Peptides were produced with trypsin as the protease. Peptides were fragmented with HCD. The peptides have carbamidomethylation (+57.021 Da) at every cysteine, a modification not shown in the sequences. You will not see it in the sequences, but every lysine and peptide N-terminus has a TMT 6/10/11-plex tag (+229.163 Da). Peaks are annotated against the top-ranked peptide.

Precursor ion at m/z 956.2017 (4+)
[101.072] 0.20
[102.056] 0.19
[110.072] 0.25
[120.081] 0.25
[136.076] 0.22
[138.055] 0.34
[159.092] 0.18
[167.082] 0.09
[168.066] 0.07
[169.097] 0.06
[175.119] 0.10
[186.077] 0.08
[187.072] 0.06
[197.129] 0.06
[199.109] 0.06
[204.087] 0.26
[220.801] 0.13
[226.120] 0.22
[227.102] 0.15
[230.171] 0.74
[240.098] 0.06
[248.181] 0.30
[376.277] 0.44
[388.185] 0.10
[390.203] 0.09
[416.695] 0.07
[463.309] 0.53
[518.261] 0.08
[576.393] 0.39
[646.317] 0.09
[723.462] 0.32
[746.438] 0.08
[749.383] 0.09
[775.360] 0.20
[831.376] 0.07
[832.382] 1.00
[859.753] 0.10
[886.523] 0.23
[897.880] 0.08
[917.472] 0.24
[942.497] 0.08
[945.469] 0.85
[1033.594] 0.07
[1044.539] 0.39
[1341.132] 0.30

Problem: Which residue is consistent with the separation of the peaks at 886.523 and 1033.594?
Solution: Subtraction gives 147.071, which matches the residue mass of phenylalanine (F) (147.068).

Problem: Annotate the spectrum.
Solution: y1 = 376.277 | y2 = 463.309 | y3 = 576.393 | y4 = 723.462 | y5 = 886.523 | y6 = 1033.594 | y12^2 = 942.497 | b1 = 390.203 | b2 = 518.261 | b3 = 646.317 | b4 = 775.360 | b5 = 832.382 | b6 = 945.469 | b7 = 1044.539 | a6 = 917.472 | EG internal = 187.072 | VP internal = 197.129 | PE-CO internal = 199.109 | PE internal = 227.102 | imm. Q = 101.072 | imm. E = 102.056 | imm. H = 110.072 | imm. F = 120.081 | imm. Y = 136.076 | imm. W = 159.092 | intact tag = 230.171

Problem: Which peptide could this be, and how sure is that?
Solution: CQQEGLVPEGS(ph)ADEERDHWQQFYFLSK (99%)